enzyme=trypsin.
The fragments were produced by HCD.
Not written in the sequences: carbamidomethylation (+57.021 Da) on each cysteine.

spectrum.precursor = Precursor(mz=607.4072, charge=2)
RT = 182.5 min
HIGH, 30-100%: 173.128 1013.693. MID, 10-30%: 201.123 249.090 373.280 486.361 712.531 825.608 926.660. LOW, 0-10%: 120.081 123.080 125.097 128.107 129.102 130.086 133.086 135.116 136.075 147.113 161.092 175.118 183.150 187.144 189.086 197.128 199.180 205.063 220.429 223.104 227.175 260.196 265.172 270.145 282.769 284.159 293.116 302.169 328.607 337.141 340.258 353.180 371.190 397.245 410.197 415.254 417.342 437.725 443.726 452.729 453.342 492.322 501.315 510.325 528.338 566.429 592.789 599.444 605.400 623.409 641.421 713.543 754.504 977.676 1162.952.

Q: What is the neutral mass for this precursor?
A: The expression (m/z − 1.00728) × 2 evaluates to 1212.800 Da.

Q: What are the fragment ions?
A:
m/z 147.113: y1
m/z 260.196: y2
m/z 373.280: y3
m/z 486.361: y4
m/z 599.444: y5
m/z 712.531: y6
m/z 825.608: y7
m/z 926.660: y8
m/z 1013.693: y9
m/z 201.123: b2
m/z 129.102: y1-H2O
m/z 130.086: y1-NH3
m/z 270.145: b3-H2O
m/z 371.190: b4-H2O
m/z 173.128: a2
m/z 161.092: internal-ST-CO
m/z 189.086: internal-ST
m/z 199.180: internal-LL-CO
m/z 227.175: internal-LL
m/z 284.159: internal-IST-H2O
m/z 302.169: internal-IST
m/z 340.258: internal-LLL
m/z 415.254: internal-ISTL
m/z 453.342: internal-LLLL

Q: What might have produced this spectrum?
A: SISTLLLLLLK
Match probability: 0.99